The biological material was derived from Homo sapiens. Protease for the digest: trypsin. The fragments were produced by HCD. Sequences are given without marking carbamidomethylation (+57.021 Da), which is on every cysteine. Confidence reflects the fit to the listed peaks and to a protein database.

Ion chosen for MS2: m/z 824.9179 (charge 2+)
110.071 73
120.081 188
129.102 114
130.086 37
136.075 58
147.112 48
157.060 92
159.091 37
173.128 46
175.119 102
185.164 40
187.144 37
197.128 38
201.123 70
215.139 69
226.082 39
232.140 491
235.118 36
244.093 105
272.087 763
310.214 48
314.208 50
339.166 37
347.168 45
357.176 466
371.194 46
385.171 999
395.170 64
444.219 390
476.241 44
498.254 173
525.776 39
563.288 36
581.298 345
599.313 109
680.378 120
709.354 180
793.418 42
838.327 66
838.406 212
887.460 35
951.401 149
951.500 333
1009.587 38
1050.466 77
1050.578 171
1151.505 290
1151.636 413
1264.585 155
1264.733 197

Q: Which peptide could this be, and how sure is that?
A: [Acetyl]-AGDVITVLEQHPDGR 99%

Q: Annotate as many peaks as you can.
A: Imm-H at 110.071 | y1 at 175.119 | y2 at 232.140 | internal VIT at 314.208 | y3 at 347.168 | a4 at 357.176 | internal LEQ at 371.194 | b4 at 385.171 | internal EQH at 395.170 | y4 at 444.219 | y8^2 at 476.241 | b5 at 498.254 | y9^2 at 525.776 | b6-H2O at 581.298 | b6 at 599.313 | b13^2 at 709.354

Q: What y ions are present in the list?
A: y1, y2, y3, y4, y8 and y9.